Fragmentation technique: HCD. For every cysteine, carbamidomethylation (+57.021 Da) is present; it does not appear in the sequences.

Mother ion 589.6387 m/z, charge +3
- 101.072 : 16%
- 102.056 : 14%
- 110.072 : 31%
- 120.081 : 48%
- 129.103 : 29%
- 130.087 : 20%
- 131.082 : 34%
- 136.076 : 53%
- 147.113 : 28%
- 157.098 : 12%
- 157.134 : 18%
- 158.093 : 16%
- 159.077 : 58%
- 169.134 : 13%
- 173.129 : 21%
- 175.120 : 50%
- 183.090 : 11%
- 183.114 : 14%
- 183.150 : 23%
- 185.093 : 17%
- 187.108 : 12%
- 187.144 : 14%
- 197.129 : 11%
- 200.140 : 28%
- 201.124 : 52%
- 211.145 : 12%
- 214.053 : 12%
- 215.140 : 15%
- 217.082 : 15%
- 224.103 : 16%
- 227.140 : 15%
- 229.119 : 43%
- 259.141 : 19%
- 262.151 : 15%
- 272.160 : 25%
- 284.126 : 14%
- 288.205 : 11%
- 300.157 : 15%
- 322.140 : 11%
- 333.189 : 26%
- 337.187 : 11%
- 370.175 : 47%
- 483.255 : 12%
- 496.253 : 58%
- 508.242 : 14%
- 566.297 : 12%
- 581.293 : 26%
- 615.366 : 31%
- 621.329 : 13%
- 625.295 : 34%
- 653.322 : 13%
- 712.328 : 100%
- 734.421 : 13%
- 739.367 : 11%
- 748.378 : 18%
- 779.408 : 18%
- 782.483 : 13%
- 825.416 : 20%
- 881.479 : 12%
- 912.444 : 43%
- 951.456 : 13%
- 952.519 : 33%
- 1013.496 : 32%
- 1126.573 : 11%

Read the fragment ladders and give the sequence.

Charge 3+ and m/z 589.6387 put the neutral mass of the precursor at 1765.894 Da.

y ladder, starting at 19.018 for water plus a proton, read from the C-terminus:
y1 175.120: +156.102 = R
y2 262.151: +87.031 = S
y3 333.189: +71.038 = A
y4 496.253: +163.064 = Y
y5 625.295: +129.042 = E
y6 712.328: +87.033 = S
y7 825.416: +113.088 = L/I
y8 912.444: +87.028 = S
y9 1013.496: +101.052 = T
y10 1126.573: +113.077 = L/I
Whole peptide (MH+) minus the last y ion: 640.33 = a gap, left open

Series: b; read from: N-terminus; start: a proton (1.007):
b2 159.077: +158.070 = a gap that may be A + S, or G + T (this step gives no order)
b3 272.160: +113.083 = L/I

Joining the ladders at b 272.160 and y 1126.573: 369.18 = a gap, left open

From these steps alone: <158.070>L<369.18>LTSLSEYASR. Mass does not tell L from I, so L stands for either.

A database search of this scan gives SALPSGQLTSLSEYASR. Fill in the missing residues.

- SA: calculated 158.069, observed 158.070
- PSGQ: calculated 369.165, observed 369.18
Its calculated mass is 1765.885 Da, and the precursor gives 1765.894.

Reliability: 0.99
Fragment ions: 712.328 y6, 496.253 y4, 159.077 b2, 136.076 immonium Y, 175.120 y1, 370.175 internal PSGQ, 912.444 y8, 131.082 a2, 625.295 y5, 1013.496 y9, 333.189 y3, 272.160 b3, 825.416 y7, 748.378 y14++, 158.093 y1-NH3, 101.072 immonium Q, 262.151 y2, 102.056 immonium E, 483.255 internal PSGQL, 1126.573 y10, 322.140 internal YAS, 739.367 y14-H2O++